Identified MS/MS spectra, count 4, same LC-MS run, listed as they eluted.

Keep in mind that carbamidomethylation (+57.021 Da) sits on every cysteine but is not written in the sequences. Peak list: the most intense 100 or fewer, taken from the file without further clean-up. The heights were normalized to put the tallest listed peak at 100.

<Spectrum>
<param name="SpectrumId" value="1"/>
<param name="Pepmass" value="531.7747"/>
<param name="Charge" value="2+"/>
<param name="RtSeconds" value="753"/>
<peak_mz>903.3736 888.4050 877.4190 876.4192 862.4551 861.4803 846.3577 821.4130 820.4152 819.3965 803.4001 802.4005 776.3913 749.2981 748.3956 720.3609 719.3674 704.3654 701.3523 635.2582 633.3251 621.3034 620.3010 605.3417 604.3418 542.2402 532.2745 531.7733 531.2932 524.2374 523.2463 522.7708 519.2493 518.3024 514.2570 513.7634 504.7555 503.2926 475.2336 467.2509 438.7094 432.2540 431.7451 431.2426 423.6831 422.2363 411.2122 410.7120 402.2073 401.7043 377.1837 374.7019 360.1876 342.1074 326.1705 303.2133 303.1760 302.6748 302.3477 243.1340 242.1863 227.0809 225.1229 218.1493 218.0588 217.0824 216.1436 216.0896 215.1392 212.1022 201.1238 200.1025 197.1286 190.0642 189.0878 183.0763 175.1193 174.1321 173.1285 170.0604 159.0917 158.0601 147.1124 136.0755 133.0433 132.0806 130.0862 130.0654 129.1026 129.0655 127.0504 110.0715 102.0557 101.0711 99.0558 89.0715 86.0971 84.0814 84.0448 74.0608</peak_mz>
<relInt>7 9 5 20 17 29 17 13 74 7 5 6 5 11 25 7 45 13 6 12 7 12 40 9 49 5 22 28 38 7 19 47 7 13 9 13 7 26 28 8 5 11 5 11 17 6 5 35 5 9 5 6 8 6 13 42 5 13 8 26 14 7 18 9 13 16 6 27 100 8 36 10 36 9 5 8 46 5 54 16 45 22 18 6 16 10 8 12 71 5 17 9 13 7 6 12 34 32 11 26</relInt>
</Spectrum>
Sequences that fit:
- ELTDTAEKR [0.99]
Modified residues: none
Protein match: Coiled-coil protein/Viral A-type inclusion protein repeat protein (QR46_4310, A0A132NNV1)
Neutral mass: 1061.535 Da
Peak assignments: 215.1392: a2+, 820.4152: y7+, 604.3418: y5+, 522.7708: parent-H2O++, 175.1193: y1+, 719.3674: y6+, 303.2133: y2+, 410.7120: y7++, 86.0971: Imm-L/I, 84.0814: Imm-K-NH3, 531.7733: parent++, 503.2926: y4+, 74.0608: Imm-T, 243.1340: b2+, 532.2745: parent++ iso1, 225.1229: b2-H2O+, 821.4130: y7+ iso1, 326.1705: b3-H2O+, 302.6748: y5++, 102.0557: a1+, 84.0448: Imm-E-H2O, 432.2540: y3+, 605.3417: y5+ iso1, 401.7043: y7-H2O++, 467.2509: y8++, 360.1876: y6++, 216.1436: a2+ iso1, 802.4005: y7-H2O+, 701.3523: y6-H2O+, 411.2122: y7++ iso1, 402.2073: y7-H2O++ iso1, 542.2402: b5-H2O+, 303.1760: y5++ iso1, 803.4001: y7-H2O+ iso1

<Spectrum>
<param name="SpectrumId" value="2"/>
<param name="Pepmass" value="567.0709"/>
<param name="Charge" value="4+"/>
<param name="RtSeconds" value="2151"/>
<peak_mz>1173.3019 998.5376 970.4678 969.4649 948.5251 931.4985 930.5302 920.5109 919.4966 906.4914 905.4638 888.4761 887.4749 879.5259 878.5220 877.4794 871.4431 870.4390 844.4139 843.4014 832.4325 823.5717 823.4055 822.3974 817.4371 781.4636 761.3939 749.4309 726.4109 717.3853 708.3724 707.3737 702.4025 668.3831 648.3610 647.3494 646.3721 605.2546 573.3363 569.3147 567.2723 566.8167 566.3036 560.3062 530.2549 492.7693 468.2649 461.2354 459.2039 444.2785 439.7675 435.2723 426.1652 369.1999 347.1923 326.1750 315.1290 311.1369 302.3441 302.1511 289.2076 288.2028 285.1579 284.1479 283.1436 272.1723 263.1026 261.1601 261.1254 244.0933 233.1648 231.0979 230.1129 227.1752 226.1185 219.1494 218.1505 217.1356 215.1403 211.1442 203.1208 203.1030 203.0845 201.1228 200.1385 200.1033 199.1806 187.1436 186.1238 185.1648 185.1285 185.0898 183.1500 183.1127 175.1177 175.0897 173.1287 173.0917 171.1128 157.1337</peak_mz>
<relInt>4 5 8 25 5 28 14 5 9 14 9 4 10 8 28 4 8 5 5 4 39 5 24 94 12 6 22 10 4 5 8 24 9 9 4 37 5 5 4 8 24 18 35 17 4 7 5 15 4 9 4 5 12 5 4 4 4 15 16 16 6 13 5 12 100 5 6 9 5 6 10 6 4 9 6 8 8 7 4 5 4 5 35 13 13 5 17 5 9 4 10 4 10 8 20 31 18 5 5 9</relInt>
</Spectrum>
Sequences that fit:
- VTEEVKEPFSIKPIVTVHGR [0.90]
Modified residues: none
Neutral mass: 2264.254 Da
Peak assignments: 878.5220: y8+, 175.1177: y1+, 173.1287: a2+, 201.1228: b2+, 668.3831: y6+, 261.1601: y7+++, 879.5259: y8+ iso1, 183.1127: b2-H2O+, 569.3147: y5+, 781.4636: y7+, 285.1579: y5++, 468.2649: y4+, 369.1999: y3+, 459.2039: b4+, 439.7675: y8++, 326.1750: y6-NH3++

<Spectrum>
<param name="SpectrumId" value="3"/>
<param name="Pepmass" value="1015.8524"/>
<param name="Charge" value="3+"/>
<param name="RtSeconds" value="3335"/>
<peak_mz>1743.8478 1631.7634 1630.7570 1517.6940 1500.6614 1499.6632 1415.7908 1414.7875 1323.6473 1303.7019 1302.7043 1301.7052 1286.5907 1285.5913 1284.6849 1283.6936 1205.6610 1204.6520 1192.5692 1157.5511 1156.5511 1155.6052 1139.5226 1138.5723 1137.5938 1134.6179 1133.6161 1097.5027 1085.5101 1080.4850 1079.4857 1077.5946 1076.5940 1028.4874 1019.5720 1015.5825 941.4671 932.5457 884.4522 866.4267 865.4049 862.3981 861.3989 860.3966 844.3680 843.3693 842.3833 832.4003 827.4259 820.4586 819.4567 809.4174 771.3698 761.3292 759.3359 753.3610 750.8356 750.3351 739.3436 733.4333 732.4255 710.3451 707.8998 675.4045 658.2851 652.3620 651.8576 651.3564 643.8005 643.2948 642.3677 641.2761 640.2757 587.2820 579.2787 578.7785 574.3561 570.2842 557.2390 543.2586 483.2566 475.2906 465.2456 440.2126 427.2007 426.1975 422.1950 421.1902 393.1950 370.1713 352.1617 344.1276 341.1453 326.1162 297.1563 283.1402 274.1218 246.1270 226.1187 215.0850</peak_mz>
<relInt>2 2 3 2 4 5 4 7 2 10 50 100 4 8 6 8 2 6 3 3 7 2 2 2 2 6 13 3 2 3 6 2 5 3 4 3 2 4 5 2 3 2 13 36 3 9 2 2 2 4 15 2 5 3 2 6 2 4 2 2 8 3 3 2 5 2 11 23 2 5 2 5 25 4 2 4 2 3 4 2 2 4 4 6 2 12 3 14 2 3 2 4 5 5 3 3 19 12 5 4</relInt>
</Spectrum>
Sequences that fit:
- CIFPENVPAGAEMTLIPAGGSISGTVNTLK with an M+1 precursor [0.90]
Modified residues: only the fixed ones
Neutral mass: 3044.535 Da (M+1 peak)
Peak assignments: 1301.7052: y14+, 1302.7043: y14+ iso1, 860.3966: b7+, 651.3564: y14++, 274.1218: b2+, 819.4567: y8+, 421.1902: b3+, 1133.6161: y12+, 861.3989: b7+ iso1, 246.1270: a2+, 426.1975: int. PAGAE, 651.8576: y14++ iso1, 1303.7019: y14+ iso2, 843.3693: b7-NH3+, 732.4255: y7+, 1285.5913: b12+, 1283.6936: y14-H2O+, 1156.5511: b11+, 1414.7875: y15+, 440.2126: int. PENV, 1134.6179: y12+ iso1, 1204.6520: y13+, 1499.6632: b14-H2O+, 1076.5940: y11+, 226.1187: int. PAG, 341.1453: int. PEN, 1286.5907: b12+ iso1, 475.2906: y4+, 932.5457: y9+, 820.4586: y8+ iso1, 1019.5720: y10+, 1500.6614: b14-H2O+ iso1, 557.2390: int. PAGAEM, 1415.7908: y15+ iso1, 297.1563: int. PAGA, 761.3292: b6+, 1157.5511: b11+ iso1, 283.1402: int. PAGG, 707.8998: y15++, 1028.4874: b9+, 1630.7570: b15+, 370.1713: int. PAGGS, 844.3680: b7-NH3+ iso1, 422.1950: b3+ iso1, 574.3561: y5+, 1205.6610: y13+ iso1, 832.4003: a7+, 652.3620: y14++ iso2, 733.4333: y7+ iso1, 1743.8478: b16+, 862.3981: b7+ iso2, 483.2566: int. PAGGSI, 675.4045: y6+, 1085.5101: b10+, 393.1950: a3+, 842.3833: b7-H2O+, 1139.5226: b11-NH3+, 1631.7634: b15+ iso1, 1077.5946: y11+ iso1, 427.2007: int. PAGAE iso1

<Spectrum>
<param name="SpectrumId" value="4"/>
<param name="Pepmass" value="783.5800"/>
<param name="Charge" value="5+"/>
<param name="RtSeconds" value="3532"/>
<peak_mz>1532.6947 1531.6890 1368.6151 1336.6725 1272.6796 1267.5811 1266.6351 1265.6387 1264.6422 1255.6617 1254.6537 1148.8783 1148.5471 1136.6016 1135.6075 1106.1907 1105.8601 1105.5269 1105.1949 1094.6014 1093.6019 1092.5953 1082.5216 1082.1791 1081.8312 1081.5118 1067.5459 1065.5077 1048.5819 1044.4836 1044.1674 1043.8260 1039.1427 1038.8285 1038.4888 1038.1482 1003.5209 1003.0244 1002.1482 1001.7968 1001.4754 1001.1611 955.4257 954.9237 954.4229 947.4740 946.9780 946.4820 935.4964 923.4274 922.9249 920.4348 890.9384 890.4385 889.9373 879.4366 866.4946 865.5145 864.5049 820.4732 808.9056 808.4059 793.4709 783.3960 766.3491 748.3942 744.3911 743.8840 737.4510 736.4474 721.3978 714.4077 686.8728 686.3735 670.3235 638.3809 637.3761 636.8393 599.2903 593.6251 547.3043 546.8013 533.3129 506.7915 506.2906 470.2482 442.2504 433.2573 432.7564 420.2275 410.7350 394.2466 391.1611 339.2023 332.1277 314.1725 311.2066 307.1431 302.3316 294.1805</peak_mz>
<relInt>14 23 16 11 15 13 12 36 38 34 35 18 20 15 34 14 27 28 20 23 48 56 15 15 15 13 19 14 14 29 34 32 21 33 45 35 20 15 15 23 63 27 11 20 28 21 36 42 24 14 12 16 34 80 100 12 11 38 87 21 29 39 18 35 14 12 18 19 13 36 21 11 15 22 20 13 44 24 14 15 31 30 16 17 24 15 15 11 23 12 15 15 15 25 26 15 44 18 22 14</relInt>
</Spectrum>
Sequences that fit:
- GPALM[Oxidation]DAIQNQAEHCGAELLYEDVHSIDVSSRPFK [0.90]
Modified residues: oxidation on M5
Protein match: Thioredoxin reductase (QR46_0434, A0A132NZT6)
Neutral mass: 3912.864 Da
Peak assignments: 889.9373: y15++, 890.4385: y15++ iso1, 311.2066: a4+, 946.4820: y16++, 808.4059: y14++, 946.9780: y16++ iso1, 1254.6537: y11-H2O+, 1255.6617: y11-H2O+ iso1, 1044.1674: y27+++ iso1, 890.9384: y15++ iso2, 1135.6075: y10+, 1043.8260: y27+++, 808.9056: y14++ iso1, 1105.5269: y29+++ iso1, 1105.8601: y29+++ iso2, 339.2023: b4+, 935.4964: y8+, 636.8393: y11++, 686.3735: y12++, 721.3978: y6+, 947.4740: y16++ iso2, 820.4732: y7+, 1003.5209: y17++ iso1, 1105.1949: y29+++, 743.8840: y13++, 1067.5459: y18++, 744.3911: y13++ iso1, 920.4348: y24+++, 1136.6016: y10+ iso1, 1003.0244: y17++, 314.1725: int. AEL, 686.8728: y12++ iso1, 593.6251: y15+++, 410.7350: y7++, 1272.6796: y11+, 1106.1907: y29+++ iso3, 1048.5819: y9+, 294.1805: y2+, 1081.5118: y28+++

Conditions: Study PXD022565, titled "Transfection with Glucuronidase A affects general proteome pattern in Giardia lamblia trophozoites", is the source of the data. The material is from Giardia duodenalis assemblage B. The study tests how stable transfection with a plasmid expressing a foreign gene (E. coli glucuronidase A, GusA, with a puromycin resistance marker) changes the whole proteome of Giardia lamblia WBC6 trophozoites. Untransfected and GusA-transfected trophozoites were compared by label-free shotgun proteomics with three biological replicates each and three repeat injections. The proteins underwent trypsin digestion. Spectra from Q Exactive HF, fragmentation method HCD.